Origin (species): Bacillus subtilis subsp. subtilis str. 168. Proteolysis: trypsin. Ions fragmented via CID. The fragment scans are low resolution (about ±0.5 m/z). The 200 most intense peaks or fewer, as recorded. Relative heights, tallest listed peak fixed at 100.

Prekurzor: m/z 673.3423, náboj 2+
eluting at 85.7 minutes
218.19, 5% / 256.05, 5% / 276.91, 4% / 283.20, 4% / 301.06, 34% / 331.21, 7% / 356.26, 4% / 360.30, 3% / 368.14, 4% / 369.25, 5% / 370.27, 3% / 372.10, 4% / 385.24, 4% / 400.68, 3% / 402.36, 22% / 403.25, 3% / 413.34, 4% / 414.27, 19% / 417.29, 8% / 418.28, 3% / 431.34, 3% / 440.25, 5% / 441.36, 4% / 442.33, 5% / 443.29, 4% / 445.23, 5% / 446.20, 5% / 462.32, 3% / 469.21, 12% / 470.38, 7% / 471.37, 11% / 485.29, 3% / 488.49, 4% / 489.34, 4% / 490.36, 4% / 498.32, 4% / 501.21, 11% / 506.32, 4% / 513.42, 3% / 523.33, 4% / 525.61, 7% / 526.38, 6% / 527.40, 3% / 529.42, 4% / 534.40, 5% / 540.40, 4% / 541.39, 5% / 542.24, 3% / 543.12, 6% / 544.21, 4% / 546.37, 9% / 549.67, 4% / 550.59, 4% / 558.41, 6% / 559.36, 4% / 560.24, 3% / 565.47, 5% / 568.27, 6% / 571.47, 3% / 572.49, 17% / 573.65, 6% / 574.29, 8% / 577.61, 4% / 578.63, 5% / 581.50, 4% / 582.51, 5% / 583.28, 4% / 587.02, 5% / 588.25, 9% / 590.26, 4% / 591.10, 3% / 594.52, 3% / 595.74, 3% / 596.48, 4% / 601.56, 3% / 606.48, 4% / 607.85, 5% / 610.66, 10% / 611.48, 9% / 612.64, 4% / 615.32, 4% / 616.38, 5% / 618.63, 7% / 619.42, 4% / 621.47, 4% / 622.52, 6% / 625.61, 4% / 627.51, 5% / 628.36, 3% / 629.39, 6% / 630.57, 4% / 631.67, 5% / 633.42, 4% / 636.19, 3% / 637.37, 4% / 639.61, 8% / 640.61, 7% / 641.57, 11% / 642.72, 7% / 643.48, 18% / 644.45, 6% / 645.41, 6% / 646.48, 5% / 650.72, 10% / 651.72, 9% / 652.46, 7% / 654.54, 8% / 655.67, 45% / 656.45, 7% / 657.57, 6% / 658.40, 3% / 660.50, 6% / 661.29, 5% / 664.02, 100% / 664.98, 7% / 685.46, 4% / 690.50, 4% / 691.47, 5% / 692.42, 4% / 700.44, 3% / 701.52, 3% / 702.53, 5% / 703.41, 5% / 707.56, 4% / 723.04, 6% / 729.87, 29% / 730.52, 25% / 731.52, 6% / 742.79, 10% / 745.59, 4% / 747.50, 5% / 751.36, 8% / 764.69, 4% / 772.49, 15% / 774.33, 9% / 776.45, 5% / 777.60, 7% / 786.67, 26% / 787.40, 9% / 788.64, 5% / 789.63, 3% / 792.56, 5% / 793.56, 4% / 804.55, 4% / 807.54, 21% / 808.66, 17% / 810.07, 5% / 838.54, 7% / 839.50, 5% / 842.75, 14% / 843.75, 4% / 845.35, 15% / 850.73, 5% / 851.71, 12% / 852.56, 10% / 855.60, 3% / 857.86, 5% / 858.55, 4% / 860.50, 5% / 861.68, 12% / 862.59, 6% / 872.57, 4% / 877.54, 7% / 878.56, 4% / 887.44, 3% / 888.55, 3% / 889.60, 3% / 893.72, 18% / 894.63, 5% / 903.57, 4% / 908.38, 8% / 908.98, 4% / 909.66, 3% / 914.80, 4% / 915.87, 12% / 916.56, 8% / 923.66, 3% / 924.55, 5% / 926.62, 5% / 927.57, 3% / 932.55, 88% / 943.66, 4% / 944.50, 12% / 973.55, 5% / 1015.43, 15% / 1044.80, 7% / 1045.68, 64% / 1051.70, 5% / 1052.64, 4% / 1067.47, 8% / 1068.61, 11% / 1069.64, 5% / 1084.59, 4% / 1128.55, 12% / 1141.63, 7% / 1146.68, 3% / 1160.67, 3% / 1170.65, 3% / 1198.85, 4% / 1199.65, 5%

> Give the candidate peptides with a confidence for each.
  [+57.0215]-DQIC[+57.0215]EAAVALAK (85%)
  something else (15%)

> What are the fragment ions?
y2 = 218.19; y3 = 331.21; y4 = 402.36; y6 = 572.49; y7 = 643.48; y8 = 772.49; y9 = 932.55; y10 = 1045.68; b2 = 301.06; b3 = 414.27; b4 = 574.29; b5 = 703.41; b6 = 774.33; b7 = 845.35; b8 = 944.50; b9 = 1015.43; b10 = 1128.55; b11 = 1199.65; b2-H2O = 283.20; a4 = 546.37; prec-H2O(2+) = 664.02; y4+i = 403.25; y6+i = 573.65; y7+i = 644.45

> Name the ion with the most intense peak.
The annotation at m/z 664.02 is prec-H2O(2+), which stands for the whole peptide after loss of water.

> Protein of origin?
Pyruvate carboxylase (pyc, Q9KWU4), residues 258 to 269.

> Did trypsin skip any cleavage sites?
Missed cleavages: none.